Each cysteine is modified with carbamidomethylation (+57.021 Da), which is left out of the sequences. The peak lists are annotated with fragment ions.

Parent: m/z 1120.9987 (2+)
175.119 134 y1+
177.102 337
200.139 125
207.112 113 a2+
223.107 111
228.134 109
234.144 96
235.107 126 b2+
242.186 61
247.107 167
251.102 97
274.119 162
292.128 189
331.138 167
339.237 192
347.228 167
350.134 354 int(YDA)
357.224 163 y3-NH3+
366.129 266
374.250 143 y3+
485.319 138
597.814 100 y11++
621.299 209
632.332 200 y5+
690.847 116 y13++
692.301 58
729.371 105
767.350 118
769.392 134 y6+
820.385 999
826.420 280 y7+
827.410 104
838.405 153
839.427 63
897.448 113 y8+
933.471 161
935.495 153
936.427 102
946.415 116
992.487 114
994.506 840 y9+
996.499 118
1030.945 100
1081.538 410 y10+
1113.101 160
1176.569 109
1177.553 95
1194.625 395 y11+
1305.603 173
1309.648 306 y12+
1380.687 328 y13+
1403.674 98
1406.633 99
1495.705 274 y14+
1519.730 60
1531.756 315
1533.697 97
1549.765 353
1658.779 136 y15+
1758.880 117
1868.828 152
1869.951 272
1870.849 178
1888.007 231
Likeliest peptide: FSCWYDADLSPAGHEEAKR picked at isotope +2 [99%]
Chemical formula: C98H139N27O32S
Intensity explained: 38%
Bond coverage: 14 of 18
Protein match: Probable phosphoglycerate mutase 4 (PGAM4, Q8N0Y7)
Position in protein: 22-40
Measured neutral mass: 2239.983 Da (M+2 peak)

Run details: The biological source of the sample is Homo sapiens. The sample: strain: A549; material: cells; extract: PGAM1 immunoprecipitate, in-gel digest. Digestion of the proteins employed trypsin. The spectra come from Q Exactive HF, and fragmentation was by HCD.